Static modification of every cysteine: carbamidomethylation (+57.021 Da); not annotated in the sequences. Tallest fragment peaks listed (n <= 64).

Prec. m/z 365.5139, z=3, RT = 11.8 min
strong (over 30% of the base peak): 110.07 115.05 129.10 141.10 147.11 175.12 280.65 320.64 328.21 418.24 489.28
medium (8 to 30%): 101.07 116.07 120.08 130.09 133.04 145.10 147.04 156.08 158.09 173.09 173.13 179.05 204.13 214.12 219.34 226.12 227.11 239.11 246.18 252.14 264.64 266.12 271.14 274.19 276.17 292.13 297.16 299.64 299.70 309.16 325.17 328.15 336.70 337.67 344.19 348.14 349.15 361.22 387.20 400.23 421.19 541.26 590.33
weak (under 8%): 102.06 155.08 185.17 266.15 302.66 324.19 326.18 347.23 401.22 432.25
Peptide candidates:
1. M[+15.9949]DK[+114.0429]TAGSVR (secure)
PTMs: oxidation on M1 and a diglycine remnant of ubiquitin on K3
Precursor error: +1.2 ppm
Explained intensity: 22%
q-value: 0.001
Species: Homo sapiens
Order not shown by the fragments: M1-K3
Fragment matches: y1-NH3 (158.09), y1 (175.12), y2 (274.19), y3-NH3 (344.19), y3 (361.22), y4-H2O (400.23), y4-NH3 (401.22), y4 (418.24), y5 (489.28), y6 (590.33)

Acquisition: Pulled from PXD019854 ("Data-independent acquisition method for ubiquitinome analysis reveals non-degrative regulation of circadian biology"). Species: Homo sapiens. The sample: strain: U2OS; material: cells; treatment: MG132 (proteasome inhibitor); dose: 10 µM; time: 4 h; medium: DMEM with 10% fetal bovine serum; extract: diGly (K-ε-GG) antibody enrichment; fraction: pool P1. The sample was digested using trypsin. Fragmentation: HCD; instrument: Q Exactive.